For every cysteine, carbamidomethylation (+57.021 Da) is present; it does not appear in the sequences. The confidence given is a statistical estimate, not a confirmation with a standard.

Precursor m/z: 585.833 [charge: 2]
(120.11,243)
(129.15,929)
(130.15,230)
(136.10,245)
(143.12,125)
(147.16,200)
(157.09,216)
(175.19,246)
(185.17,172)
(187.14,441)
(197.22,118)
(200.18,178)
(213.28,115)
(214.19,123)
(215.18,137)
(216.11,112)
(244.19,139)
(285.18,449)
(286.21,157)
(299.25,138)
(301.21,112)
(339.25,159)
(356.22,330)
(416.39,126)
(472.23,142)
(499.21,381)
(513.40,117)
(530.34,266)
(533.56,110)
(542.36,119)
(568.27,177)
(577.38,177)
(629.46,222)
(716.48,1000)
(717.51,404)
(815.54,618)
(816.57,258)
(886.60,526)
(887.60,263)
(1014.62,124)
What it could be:
1. GVQAVSVNIQR [99%]
Intensity explained: 62% | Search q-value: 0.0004 | Source protein: ShKT domain-containing protein (A0A913XW18) | Taxon: Exaiptasia diaphana | Stretches of unproven order: G1-V2, I9-Q10
Peak labels: {"129.15": "a2", "157.09": "b2", "175.19": "y1", "285.18": "b3", "339.25": "b4-NH3", "356.22": "b4", "416.39": "y3", "513.40": "y4-NH3", "530.34": "y4", "542.36": "b6", "629.46": "y5", "716.48": "y6", "717.51": "y6 iso1", "815.54": "y7", "816.57": "y7 iso1", "886.60": "y8", "887.60": "y8 iso1", "1014.62": "y9"}

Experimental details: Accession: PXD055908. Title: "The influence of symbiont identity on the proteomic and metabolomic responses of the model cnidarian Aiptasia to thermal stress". The sample derives from Exaiptasia diaphana. Experimental condition: material: host tissue fraction (symbionts removed). Cleavage enzyme: trypsin. Measured on Orbitrap Fusion Lumos (HCD). Fragment tolerance: 0.5 m/z.